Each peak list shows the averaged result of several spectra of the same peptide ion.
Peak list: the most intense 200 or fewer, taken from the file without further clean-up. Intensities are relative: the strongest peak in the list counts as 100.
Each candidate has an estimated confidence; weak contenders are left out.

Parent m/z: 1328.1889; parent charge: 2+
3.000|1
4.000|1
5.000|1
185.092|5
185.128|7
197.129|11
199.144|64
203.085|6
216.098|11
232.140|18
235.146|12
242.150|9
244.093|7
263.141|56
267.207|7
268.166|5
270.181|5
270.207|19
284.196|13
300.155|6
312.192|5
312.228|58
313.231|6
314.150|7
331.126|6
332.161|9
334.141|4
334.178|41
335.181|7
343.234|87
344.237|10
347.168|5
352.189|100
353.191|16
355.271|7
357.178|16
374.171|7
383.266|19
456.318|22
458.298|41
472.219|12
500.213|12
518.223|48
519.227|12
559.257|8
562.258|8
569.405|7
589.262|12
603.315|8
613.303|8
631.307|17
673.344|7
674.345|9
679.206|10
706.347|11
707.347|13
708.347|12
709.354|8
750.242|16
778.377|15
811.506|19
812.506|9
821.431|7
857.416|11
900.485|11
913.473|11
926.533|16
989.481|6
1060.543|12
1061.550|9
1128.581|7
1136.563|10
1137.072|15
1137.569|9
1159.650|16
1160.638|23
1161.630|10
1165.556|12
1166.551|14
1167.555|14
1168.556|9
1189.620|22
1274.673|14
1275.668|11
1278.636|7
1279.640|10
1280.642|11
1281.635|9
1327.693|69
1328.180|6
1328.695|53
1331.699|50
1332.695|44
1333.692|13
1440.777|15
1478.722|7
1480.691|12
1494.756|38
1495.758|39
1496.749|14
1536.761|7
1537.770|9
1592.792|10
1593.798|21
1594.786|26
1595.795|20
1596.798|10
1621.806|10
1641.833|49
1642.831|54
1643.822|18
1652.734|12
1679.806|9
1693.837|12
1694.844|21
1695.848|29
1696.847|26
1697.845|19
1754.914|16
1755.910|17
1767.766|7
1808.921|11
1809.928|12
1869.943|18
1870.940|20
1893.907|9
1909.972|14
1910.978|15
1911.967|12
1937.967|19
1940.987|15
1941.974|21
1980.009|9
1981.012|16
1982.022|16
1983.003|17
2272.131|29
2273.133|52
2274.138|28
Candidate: VVIAPSFADIFYGN(+0.98)SFN(+0.98)NQLLPVK
Match probability: 95%
Calculated mass: 2654.3632 Da
Intensity explained: 31%
Protein match: 3-isopropylmalate dehydratase small subunit (leuD, P30126)
Residues: 100-123
Taxon: Escherichia coli
Stretches of unproven order: P5-F7, A8-D9, Y12-N14, S15-F16, N18-Q19, P22-K24
Labelled peaks: 199.144 b2, 284.196 internal VIA, 300.155 internal ADI, 312.228 b3, 313.231 b3 13C, 314.150 internal PSF-H2O, 332.161 internal PSF, 334.141 internal FAD, 343.234 y3, 344.237 y3 13C, 355.271 a4, 383.266 b4, 456.318 y4, 518.223 internal PSFAD, 519.227 internal PSFAD 13C, 569.405 y5, 631.307 internal PSFADI, 811.506 y7, 812.506 y7 13C, 900.485 b9, 926.533 y8, 1137.072 y20^2, 1137.569 y20^2 13C, 1160.638 b11, 1161.630 b11 13C, 1328.180 precursor^2, 1478.722 b14-NH3, 1495.758 b14, 1496.749 b14 13C, 1642.831 y14, 1643.822 y14 13C, 1941.974 y17, 2273.133 y20, 2274.138 y20 13C

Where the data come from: Organism(s): Escherichia coli. Fragmentation: HCD.